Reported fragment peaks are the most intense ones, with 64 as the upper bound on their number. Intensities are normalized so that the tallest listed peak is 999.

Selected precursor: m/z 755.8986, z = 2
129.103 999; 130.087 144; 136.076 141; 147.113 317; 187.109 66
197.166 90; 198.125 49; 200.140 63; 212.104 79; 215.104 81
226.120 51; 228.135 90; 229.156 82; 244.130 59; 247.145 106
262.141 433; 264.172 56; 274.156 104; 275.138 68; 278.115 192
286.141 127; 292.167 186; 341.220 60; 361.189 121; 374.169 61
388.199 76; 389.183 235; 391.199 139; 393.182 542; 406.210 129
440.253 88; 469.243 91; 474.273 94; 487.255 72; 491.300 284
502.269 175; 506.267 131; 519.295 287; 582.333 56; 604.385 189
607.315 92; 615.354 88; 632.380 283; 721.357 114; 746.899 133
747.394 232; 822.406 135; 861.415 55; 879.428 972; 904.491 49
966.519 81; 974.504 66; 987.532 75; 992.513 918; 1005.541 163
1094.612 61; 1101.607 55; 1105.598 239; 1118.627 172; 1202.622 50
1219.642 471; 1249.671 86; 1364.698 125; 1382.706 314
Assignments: 147.113 [y1 +K], 262.141 [y2 +D], 393.182 [y3 +M], 506.267 [y4 +I], 607.315 [y5 +T], 721.357 [y6 +N], 822.406 [y7 +T], 879.428 [y8 +G], 992.513 [y9 +L], 1105.598 [y10 +I], 1219.642 [y11 +N], 1382.706 [y12 +Y], 292.167 [b2 +KY], 406.210 [b3 +N], 519.295 [b4 +I], 632.380 [b5 +L], 904.491 [b8 +GTN], 1005.541 [b9 +T], 1118.627 [b10 +I], 1249.671 [b11 +M], 1364.698 [b12 +D], 129.103 [y1-H2O], 130.087 [y1-NH3], 244.130 [y2-H2O], 861.415 [y8-H2O], 974.504 [y9-H2O], 1202.622 [y11-NH3], 274.156 [b2-H2O], 275.138 [b2-NH3], 388.199 [b3-H2O], 389.183 [b3-NH3], 502.269 [b4-NH3], 615.354 [b5-NH3], 987.532 [b9-H2O], 1101.607 [b10-NH3], 264.172 [a2], 491.300 [a4], 604.385 [a5], 746.899 [precursor-H2O++], 747.394 [precursor-NH3++], 200.140 [internal NI-CO], 228.135 [internal NI], 278.115 [internal YN], 341.220 [internal NIL], 374.169 [internal GTNT], 391.199 [internal YNI], 136.076 [imm(Y)]
Assignment: KYNILGTNTIMDK (prob. 99%)
Modified residues: none
Formula: C66H111N17O21S
Precursor mass error: -2.3 ppm
Explained intensity: 88%
Taxon: Homo sapiens

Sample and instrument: organism=Homo sapiens. Precursor fragmentation: HCD.